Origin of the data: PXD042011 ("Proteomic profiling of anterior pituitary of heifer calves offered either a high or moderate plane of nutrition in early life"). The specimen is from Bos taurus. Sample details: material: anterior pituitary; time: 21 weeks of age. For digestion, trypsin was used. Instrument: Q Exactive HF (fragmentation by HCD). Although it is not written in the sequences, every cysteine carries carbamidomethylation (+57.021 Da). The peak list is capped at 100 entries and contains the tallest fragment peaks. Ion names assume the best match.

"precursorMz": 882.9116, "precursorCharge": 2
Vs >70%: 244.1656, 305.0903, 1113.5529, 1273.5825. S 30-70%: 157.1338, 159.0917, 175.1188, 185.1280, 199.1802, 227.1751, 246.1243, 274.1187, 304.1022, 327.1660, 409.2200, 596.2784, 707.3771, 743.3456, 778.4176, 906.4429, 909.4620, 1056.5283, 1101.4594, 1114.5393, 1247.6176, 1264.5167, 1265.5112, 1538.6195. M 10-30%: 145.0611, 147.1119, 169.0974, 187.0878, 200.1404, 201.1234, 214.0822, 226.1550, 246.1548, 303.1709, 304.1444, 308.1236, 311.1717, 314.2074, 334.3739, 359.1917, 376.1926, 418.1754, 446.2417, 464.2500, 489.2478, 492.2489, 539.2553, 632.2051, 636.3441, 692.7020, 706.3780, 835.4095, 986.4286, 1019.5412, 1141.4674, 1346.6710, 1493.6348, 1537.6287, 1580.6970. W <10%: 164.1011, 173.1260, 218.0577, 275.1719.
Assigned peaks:
175.1188  y(1)
246.1548  y(2)
409.2200  y(3)
636.3441  y(5)
707.3771  y(6)
778.4176  y(7)
909.4620  y(8)
1056.5283  y(9)
1113.5529  y(10)
1273.5825  y(11)
1580.6970  y(14)
185.1280  b(2)
492.2489  b(5)
311.1717  b(4)-H2O
157.1338  a(2)
244.1656  a(3)
464.2500  a(5)
308.1236  internal SGY
Rank 1: ALSGYCGFMAANLYAR
Estimated probability: 0.99
Next best: nothing close
Chemical formula: C78H117N21O22S2
Precursor mass error: -2.1 ppm
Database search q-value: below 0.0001
Likely interfering peptide: LISWYDNEFGYSNR, 2+, precursor 882.41. Ions: b(2) 227.1751, b(3) 314.2074, y(3) 376.1926, y(4) 539.2553, y(5) 596.2784, y(6) 743.3456, y(8) 986.4286, y(9) 1101.4594, y(10) 1264.5167, y(12) 1537.6287